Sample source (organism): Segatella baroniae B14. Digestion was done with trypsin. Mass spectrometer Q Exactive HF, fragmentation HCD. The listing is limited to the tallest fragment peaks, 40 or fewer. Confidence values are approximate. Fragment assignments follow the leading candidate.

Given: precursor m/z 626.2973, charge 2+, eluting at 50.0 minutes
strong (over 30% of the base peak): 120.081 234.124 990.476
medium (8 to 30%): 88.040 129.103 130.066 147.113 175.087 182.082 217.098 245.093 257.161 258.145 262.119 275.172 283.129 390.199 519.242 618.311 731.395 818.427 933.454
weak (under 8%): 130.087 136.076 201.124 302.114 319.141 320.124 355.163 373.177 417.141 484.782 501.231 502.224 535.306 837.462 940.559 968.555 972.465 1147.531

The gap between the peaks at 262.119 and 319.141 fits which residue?
Observed 57.022, residue mass 57.021, matched to glycine (G).

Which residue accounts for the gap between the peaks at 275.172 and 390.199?
It works out to 115.027, which fits aspartate (D) (residue mass 115.027).

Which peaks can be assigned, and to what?
147.113 [y1 +K]; 275.172 [y2 +Q]; 390.199 [y3 +D]; 519.242 [y4 +E]; 618.311 [y5 +V]; 731.395 [y6 +L]; 818.427 [y7 +S]; 933.454 [y8 +D]; 990.476 [y9 +G]; 262.119 [b2 +NF]; 319.141 [b3 +G]; 129.103 [y1-H2O]; 130.087 [y1-NH3]; 257.161 [y2-H2O]; 258.145 [y2-NH3]; 501.231 [y4-H2O]; 972.465 [y9-H2O]; 245.093 [b2-NH3]; 302.114 [b3-NH3]; 417.141 [b4-NH3]; 234.124 [a2]; 201.124 [int. SL]; 320.124 [int. FGD]; 88.040 [imm D]; 120.081 [imm F]

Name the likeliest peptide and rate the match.
NFGDSLVEDQK (99%)

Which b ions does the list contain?
b2 and b3.

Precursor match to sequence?
Calculated m/z: 626.2962; error: +1.7 ppm.

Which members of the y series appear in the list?
y1, y2, y3, y4, y5, y6, y7, y8 and y9.

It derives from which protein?
Small ribosomal subunit protein uS3 (rpsC, D8E055), residues 27 to 37.